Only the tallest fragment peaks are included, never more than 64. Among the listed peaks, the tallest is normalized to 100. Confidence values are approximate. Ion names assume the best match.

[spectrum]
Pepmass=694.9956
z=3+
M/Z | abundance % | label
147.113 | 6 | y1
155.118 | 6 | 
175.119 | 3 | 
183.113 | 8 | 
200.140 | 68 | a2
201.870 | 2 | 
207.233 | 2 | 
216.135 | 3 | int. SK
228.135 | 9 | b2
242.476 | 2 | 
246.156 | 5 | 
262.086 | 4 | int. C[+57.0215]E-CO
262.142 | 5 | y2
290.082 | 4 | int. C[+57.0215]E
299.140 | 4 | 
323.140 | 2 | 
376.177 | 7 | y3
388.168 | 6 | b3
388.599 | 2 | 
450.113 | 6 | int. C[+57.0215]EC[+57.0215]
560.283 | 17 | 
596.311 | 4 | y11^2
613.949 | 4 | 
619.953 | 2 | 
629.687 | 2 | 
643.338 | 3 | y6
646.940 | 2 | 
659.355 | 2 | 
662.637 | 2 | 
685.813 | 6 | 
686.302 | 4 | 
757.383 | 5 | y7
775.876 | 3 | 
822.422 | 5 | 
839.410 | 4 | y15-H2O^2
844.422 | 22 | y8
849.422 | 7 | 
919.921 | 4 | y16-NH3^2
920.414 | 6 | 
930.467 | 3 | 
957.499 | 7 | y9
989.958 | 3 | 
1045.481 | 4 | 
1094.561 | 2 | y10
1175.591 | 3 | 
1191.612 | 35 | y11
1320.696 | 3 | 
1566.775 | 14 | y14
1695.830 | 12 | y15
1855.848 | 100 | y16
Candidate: NIC[+57.0215]EC[+57.0215]SKPHISNGPINDK
Match confidence: uncertain, 50%
Next best: NIC[+57.0215]EC[+57.0215]SKPHISNGPLNDK [uncertain, 50%]
Precursor neutral mass: 2081.965 Da

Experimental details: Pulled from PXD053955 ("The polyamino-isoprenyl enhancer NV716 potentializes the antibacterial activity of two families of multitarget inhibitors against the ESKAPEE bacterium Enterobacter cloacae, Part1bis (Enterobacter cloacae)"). Sample source (organism): Enterobacter cloacae. Sample conditions: strain: ATCC 23355; material: cell lysate; extract: streptavidin enrichment of click-labelled proteins. Proteolysis: trypsin. Instrument used: Q Exactive Plus. Fragment peaks have been charge-reduced to 1+ wherever their charge could be determined.